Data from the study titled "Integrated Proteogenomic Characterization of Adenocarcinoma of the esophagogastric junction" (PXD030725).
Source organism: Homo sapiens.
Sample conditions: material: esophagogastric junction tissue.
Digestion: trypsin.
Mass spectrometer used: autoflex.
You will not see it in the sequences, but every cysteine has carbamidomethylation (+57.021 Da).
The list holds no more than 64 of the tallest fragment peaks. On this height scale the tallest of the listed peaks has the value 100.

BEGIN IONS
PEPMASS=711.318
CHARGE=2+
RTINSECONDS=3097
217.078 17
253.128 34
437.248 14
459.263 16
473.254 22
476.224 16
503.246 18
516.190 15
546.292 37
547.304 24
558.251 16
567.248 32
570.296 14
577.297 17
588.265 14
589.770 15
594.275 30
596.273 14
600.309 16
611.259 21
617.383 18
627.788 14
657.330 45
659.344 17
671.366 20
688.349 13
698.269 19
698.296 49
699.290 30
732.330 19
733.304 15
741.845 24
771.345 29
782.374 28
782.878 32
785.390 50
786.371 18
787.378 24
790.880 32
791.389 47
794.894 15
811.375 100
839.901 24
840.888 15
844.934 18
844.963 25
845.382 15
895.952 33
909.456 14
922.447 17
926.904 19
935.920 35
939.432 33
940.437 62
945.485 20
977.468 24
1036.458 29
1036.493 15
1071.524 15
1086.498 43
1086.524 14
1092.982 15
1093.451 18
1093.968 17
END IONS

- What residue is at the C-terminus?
  S (serine).

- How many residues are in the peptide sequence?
  12 amino acid residues.

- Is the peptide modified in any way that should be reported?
  No.

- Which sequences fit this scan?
  SHNLDMIQFTES
Match probability: 0.99

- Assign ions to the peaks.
  m/z 217.08: y2-H2O
m/z 567.25: b5
m/z 594.28: b10(2+)
m/z 611.26: y5
m/z 698.30: b6
m/z 811.38: b7
m/z 939.43: b8
m/z 1086.50: b9